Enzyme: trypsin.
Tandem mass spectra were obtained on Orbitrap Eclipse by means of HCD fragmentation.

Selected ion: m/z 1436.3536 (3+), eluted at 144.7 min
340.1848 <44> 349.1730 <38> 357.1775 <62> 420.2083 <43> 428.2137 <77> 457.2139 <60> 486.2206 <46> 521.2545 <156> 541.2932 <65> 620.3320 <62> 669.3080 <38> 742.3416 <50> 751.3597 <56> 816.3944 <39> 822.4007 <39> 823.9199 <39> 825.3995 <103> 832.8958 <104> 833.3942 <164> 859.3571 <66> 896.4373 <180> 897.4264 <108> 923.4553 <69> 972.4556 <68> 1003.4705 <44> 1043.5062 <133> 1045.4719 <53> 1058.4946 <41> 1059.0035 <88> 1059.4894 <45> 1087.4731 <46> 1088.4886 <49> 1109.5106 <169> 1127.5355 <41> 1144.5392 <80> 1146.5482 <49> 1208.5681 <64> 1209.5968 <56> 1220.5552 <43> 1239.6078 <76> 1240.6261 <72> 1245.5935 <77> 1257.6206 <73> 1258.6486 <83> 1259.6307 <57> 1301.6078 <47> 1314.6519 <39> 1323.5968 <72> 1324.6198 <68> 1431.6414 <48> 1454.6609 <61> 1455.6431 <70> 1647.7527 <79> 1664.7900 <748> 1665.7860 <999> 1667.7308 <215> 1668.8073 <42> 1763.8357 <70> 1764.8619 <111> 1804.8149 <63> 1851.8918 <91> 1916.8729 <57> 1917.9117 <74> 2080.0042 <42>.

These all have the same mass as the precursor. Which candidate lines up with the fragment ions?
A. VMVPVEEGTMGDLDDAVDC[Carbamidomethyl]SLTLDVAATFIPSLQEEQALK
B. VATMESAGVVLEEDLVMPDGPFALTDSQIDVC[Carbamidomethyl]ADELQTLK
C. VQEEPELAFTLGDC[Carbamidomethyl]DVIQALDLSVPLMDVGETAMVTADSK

The peptide is VQEEPELAFTLGDC[Carbamidomethyl]DVIQALDLSVPLMDVGETAMVTADSK (C).

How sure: 0.99
Fragment matches: internal PEL 340.1848, y3 349.1730, b3 357.1775, y4 420.2083, internal QALD 428.2137, internal PLMD 457.2139, b4 486.2206, y5 521.2545, y6 620.3320, y7 751.3597, y8 822.4007, b7 825.3995, y16^2 832.8958, y16^2 M+1 833.3942, b8 896.4373, y9 923.4553, b9 1043.5062, y11 1109.5106, b10-NH3 1127.5355, b10 1144.5392, y12 1208.5681, b11-H2O 1239.6078, b11-NH3 1240.6261, b11 1257.6206, b12 1314.6519, y13 1323.5968, y14 1454.6609, y16-NH3 1647.7527, y16 1664.7900, y16 M+1 1665.7860, y17 1763.8357, b17 1916.8729